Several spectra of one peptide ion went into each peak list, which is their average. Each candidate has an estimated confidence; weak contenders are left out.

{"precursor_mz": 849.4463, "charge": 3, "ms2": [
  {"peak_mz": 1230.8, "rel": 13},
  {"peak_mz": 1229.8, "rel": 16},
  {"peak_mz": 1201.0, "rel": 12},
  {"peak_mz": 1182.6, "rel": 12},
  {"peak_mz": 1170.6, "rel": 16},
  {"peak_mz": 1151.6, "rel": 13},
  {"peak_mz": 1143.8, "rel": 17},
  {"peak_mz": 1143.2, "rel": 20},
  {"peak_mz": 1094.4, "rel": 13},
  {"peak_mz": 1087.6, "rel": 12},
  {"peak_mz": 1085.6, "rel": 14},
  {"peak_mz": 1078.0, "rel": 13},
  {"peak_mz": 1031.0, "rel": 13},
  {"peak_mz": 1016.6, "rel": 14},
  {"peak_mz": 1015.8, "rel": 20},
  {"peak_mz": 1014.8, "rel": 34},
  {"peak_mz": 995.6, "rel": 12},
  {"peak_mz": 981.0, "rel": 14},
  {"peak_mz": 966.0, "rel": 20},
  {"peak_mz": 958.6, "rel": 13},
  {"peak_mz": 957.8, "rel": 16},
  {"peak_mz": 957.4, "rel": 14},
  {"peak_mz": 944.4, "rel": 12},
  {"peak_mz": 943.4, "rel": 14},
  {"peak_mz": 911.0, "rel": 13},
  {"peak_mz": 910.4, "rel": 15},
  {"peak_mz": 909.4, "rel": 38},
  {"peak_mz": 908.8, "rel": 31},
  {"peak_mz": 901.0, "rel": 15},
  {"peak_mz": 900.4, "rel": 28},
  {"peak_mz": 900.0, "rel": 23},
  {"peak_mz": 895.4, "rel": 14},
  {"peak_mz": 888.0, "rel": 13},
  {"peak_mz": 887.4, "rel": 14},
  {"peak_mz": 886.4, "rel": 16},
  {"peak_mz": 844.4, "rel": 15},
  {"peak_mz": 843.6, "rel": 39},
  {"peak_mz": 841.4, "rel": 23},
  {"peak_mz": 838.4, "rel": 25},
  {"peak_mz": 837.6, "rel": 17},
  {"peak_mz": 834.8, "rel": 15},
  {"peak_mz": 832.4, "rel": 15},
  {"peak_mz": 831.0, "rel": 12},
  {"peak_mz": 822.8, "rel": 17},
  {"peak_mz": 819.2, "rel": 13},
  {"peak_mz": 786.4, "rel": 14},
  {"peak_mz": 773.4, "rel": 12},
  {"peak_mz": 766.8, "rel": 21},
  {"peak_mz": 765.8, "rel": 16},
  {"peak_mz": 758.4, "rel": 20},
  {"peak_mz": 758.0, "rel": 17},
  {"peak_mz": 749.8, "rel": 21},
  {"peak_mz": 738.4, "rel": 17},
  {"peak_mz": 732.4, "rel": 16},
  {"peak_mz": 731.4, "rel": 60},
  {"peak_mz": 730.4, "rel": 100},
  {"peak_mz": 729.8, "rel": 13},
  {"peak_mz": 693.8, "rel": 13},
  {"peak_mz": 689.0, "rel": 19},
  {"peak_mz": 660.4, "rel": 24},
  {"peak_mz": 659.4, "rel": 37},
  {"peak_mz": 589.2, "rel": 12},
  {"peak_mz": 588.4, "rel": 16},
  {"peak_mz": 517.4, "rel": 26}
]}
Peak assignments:
y5+ 517.4
y6+ 588.4
y8+ 730.4
y9+ 843.6
y10+ 957.8
y11+ 1014.8
y14+ 1229.8
y15++ 689.0
y16++ 738.4
y19++ 831.0
b7+ 773.4
b8+ 886.4
b9+ 943.4
b12+ 1170.6
b19++ 909.4
b26++ 1201.0
y7+ or b13++ 659.4
y9+ iso1 844.4
y14+ iso1 1230.8
Candidate: TKEQASQLGGAVM(+15.99)SGAGNIAAATGLVK
Probability correct: 99%
Modified residues: oxidation on M13
Calculated mass: 2545.3170 Da
Intensity explained: 37%
Cleavages seen: 13 of 26

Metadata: The specimen is from Danio rerio. MS/MS fragmentation: CID. Fragment m/z values are accurate only to about 0.5.